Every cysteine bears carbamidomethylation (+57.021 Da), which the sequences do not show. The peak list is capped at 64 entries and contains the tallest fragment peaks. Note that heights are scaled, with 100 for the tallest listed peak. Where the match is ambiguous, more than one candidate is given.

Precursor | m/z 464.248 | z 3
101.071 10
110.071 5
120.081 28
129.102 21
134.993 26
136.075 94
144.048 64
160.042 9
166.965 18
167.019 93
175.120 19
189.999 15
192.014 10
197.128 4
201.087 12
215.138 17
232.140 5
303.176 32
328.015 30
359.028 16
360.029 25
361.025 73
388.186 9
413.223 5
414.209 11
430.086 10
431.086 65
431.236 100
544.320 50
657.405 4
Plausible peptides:
1) ELYAEQLIQAGR (confidence 0.99)
Modified residues: none | Calculated monoisotopic mass: 1389.7252 Da | Protein match: 2-oxoglutarate dehydrogenase E1 component (sucA, Q88FA9) | Residues whose order the peaks leave open: E1-Q6
Fragment annotation: y1 (175.120) | y2 (232.140) | y3 (303.176) | y4 (431.236) | y5 (544.320) | y6 (657.405) | y4-H2O (413.223) | y4-NH3 (414.209) | b3-H2O (388.186) | a2 (215.138) | immonium Q (101.071) | immonium Y (136.075)

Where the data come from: Organism: Pseudomonas putida KT2440. Experimental condition: strain: PaW85 (KT2440 isogenic); material: whole cells; genotype: truA deletion; medium: M9 glucose + casamino acids; time: mid-log phase. Peptides were generated by digestion with trypsin. The data come from LTQ Orbitrap XL.